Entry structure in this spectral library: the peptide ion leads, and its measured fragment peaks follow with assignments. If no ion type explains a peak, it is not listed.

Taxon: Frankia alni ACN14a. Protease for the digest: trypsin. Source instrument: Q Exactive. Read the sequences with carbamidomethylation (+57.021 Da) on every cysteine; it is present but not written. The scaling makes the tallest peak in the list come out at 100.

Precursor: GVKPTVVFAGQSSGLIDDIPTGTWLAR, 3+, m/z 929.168
901.489:100% "y8"
1244.628:27% "y11"
1357.714:13% "y12"
1014.574:12% "y9"
1129.600:10% "y10"
451.248:10% "y8^2+"
804.435:7% "y7"
883.471:7% "y8-18"
681.430:7% "b7"
703.389:7% "y6"
344.146:5% "internal IDD"
1428.786:4% "b15"
899.537:4% "b9"
1315.703:4% "b14"
828.505:3% "b8"
582.362:3% "b6"
397.245:3% "internal PTVV"
1084.615:3% "b11"
1527.819:3% "y14"
545.321:3% "y4"
298.176:3% "internal PTV"
426.272:3% "internal VKPT"
246.156:3% "y2"
199.108:2% "internal PT"
280.166:2% "internal PTV-18"
359.240:2% "y3"
1171.650:2% "b12"
219.113:2% "internal FA"
1771.929:2% "b18"
257.124:2% "internal AGQ"
Certainty: confident, 99%

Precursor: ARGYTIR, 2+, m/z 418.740
175.119:100% "y1"
86.097:50% "Imm-L/I"
609.333:27% "y5"
211.119:25% "b2-17"
158.092:25% "y1-17"
549.280:20% "b5"
112.087:15% "Imm-R-17"
374.709:14% "y6-17^2+"
136.076:11% "Imm-Y"
410.229:10% "p-17^2+"
228.146:9% "b2"
374.214:9% "y6-18^2+"
409.739:7% "p-18^2+"
531.271:5% "b5-18"
Certainty: fairly confident, 95%

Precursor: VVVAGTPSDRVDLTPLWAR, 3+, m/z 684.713
927.499:100% "y17^2+"
877.963:71% "y16^2+"
171.149:64% "a2"
842.445:59% "y15^2+"
199.144:57% "b2"
763.410:37% "y13^2+"
613.854:20% "y10^2+"
856.504:16% "y7"
175.119:15% "y1"
298.212:13% "b3"
869.458:11% "y16-17^2+"
918.495:11% "y17-18^2+"
642.373:10% "y5"
833.442:10% "y15-18^2+"
868.959:9% "y16-18^2+"
813.935:9% "y14^2+"
171.113:9% "internal VA"
143.118:6% "internal VA-28"
977.031:5% "y18^2+"
159.092:4% "Imm-W"
754.898:4% "y13-17^2+"
270.181:4% "internal VVA"
246.155:4% "y2"
228.135:4% "internal VAG"
Certainty: confident, 99%

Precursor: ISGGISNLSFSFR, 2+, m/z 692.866
957.480:100% "y8"
643.321:51% "y5"
315.166:44% "b4"
173.129:35% "a2"
1184.605:34% "y11"
175.119:32% "y1"
287.172:32% "a4"
1271.640:31% "y12"
201.123:31% "b2"
870.447:26% "y7"
235.108:23% "internal SF"
120.081:23% "Imm-F"
756.403:21% "y6"
202.082:16% "internal SN"
556.289:16% "y4"
409.220:15% "y3"
1127.585:10% "y10"
1070.564:10% "y9"
297.156:9% "b4-18"
322.188:8% "y2"
240.134:8% "b3-18"
Certainty: confident, 99%